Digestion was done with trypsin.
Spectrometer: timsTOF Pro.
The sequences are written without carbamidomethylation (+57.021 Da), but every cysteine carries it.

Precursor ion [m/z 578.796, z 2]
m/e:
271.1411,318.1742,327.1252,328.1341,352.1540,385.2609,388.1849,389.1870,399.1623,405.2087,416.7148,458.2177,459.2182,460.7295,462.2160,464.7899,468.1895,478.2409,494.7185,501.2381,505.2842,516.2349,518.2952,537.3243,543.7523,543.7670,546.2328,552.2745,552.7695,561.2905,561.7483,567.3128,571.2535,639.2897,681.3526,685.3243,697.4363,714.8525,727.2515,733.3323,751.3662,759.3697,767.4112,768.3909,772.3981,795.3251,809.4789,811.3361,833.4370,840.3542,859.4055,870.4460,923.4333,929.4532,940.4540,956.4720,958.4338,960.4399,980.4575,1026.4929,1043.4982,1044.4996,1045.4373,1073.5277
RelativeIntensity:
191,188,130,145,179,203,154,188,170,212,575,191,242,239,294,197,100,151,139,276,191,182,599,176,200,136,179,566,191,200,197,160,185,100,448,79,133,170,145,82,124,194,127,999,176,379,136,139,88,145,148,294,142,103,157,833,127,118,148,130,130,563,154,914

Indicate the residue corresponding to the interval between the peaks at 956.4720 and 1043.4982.
Measured gap 87.0262 versus residue mass 87.0320: a match to serine (S).

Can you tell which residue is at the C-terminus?
Lysine, written K.

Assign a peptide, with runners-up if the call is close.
{"ISSTSYISNGK": 0.99}

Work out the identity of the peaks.
318.1742 is y3+; 405.2087 is y4+; 518.2952 is y5+; 681.3526 is y6+; 768.3909 is y7+; 956.4720 is y9+; 1043.4982 is y10+; 639.2897 is b6+; 388.1849 is y4-NH3+; 751.3662 is y7-NH3+; 1026.4929 is y10-NH3+; 458.2177 is b5-H2O+

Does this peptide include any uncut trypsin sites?
It has none.

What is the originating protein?
DUF4374 domain-containing protein (SAMN05444388_10724, A0A1M5QH71), residues 307 to 317 (shared; other genes: 1).

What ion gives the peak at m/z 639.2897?
The peak at m/z 639.2897 is b6+: the first 6 residues (ISSTSY), charge 1+.